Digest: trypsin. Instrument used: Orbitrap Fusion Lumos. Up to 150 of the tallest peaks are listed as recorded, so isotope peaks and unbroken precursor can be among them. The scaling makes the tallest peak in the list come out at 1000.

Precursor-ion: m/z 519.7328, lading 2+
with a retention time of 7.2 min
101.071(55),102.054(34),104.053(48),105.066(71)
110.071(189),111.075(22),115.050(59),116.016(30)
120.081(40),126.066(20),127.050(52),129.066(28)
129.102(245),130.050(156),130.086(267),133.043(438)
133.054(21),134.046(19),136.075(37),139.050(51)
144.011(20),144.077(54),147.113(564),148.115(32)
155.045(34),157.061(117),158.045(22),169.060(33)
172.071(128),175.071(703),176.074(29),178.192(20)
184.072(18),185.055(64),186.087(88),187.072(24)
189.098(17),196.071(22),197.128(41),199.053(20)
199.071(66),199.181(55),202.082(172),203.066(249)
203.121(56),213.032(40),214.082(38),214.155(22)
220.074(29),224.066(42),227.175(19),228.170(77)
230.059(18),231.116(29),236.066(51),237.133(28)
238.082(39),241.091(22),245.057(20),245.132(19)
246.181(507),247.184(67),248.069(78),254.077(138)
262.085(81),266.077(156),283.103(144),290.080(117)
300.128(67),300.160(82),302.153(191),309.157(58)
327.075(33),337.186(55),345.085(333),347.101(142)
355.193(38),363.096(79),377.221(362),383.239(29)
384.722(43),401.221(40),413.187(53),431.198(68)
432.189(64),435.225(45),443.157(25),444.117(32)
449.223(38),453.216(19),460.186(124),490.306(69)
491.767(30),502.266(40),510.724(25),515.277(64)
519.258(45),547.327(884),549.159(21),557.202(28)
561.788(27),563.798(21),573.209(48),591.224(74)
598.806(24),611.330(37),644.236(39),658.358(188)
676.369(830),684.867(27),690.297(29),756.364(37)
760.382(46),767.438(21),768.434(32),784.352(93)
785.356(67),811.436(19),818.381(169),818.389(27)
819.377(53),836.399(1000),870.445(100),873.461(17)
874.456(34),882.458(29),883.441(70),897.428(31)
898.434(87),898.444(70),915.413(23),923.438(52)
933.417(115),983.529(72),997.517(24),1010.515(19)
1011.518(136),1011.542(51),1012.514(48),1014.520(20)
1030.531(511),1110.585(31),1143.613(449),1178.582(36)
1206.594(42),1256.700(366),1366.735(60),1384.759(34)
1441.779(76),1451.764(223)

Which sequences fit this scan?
{"DSC[Carbamidomethyl]EGLMVK": "very strong"}

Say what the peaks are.
102.054 -> imm E; 104.053 -> imm M; 129.102 -> y(1)-H2O; 130.086 -> y(1)-NH3; 133.043 -> imm C(cam); 134.046 -> imm C(cam) isotope; 147.113 -> y(1); 148.115 -> y(1) isotope; 169.060 -> internal EG-H2O; 175.071 -> a(2); 176.074 -> a(2) isotope; 185.055 -> b(2)-H2O; 187.072 -> internal EG; 203.066 -> b(2); 203.121 -> internal MV-CO; 220.074 -> internal SC[Carbamidomethyl]-CO; 228.170 -> y(2)-H2O; 230.059 -> internal SC[Carbamidomethyl]-H2O; 231.116 -> internal MV; 245.132 -> internal LM; 246.181 -> y(2); 247.184 -> y(2) isotope; 248.069 -> internal SC[Carbamidomethyl]; 262.085 -> internal C[Carbamidomethyl]E-CO; 290.080 -> internal C[Carbamidomethyl]E; 302.153 -> internal GLM; 345.085 -> b(3)-H2O; 347.101 -> internal C[Carbamidomethyl]EG; 363.096 -> b(3); 377.221 -> y(3); 401.221 -> internal GLMV; 431.198 -> internal EGLM; 453.216 -> y(8)-H2O++; 460.186 -> internal C[Carbamidomethyl]EGL; 490.306 -> y(4); 510.724 -> p-H2O++; 547.327 -> y(5); 549.159 -> b(5); 644.236 -> b(6)-H2O; 658.358 -> y(6)-H2O; 676.369 -> y(6); 818.381 -> y(7)-H2O; 836.399 -> y(7); 923.438 -> y(8)

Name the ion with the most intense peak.
The identity of the m/z 836.399 peak is y(7): the last 7 residues (CEGLMVK), charge 1+.